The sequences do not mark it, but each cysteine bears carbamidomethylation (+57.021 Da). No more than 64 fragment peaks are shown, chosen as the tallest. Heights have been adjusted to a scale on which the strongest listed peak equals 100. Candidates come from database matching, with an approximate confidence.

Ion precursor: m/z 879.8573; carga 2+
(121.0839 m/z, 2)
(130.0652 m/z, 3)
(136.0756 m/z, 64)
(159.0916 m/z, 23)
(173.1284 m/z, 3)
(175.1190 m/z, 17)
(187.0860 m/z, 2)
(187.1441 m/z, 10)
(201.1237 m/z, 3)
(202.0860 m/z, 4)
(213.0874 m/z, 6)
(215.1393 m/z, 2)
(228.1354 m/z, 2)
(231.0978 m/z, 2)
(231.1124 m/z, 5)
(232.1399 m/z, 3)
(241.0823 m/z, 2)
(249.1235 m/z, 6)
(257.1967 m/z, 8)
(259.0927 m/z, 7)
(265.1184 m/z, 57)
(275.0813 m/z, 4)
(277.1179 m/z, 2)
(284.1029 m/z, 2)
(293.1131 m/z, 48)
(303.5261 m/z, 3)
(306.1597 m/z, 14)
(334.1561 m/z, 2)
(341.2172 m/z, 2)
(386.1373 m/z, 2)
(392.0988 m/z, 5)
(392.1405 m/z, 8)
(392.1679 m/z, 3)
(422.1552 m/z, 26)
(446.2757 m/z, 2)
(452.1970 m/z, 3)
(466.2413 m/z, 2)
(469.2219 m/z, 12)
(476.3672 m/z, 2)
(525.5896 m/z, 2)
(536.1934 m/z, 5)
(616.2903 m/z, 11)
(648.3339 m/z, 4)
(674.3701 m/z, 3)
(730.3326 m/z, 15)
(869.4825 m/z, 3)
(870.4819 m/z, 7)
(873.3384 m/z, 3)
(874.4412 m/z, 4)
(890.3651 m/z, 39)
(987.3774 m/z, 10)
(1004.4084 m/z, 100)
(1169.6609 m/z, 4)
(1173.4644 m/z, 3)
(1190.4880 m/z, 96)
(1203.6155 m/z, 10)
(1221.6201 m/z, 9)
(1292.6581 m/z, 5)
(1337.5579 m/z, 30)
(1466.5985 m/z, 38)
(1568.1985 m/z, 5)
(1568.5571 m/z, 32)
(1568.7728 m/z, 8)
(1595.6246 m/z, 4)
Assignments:
y(1) +R: 175.12
y(2) +M: 306.16
y(3) +Y: 469.22
y(4) +F: 616.29
y(5) +N: 730.33
y(6) +C: 890.37
y(7) +N: 1004.41
y(8) +W: 1190.49
y(9) +F: 1337.56
y(10) +E: 1466.60
b(2) +YE: 293.11
b(3) +E: 422.16
y(3)-17: 452.20
y(6)-17: 873.34
y(7)-17: 987.38
y(8)-17: 1173.46
a(2): 265.12
int. EE-28: 231.10
int. EE-18: 241.08
int. EF-28: 249.12
int. EE: 259.09
int. NC: 275.08
int. EF: 277.12
int. FW: 334.16
int. NCNF: 536.19
Y immonium: 136.08
W immonium: 159.09
Possible sequences:
1) YEEFWNCNFYMR, firm, 99%
Calculated mass: 1757.6966 Da; Explained intensity: 78%; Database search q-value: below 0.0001; Organism: Schistosoma mansoni; Neutral mass: 1757.700 Da; Order taken from the database: Y1-E2

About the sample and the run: This sample is of Schistosoma mansoni origin. The sample: material: esophageal fragment; time: adult, 45 days after mouse infection. Proteolysis: trypsin.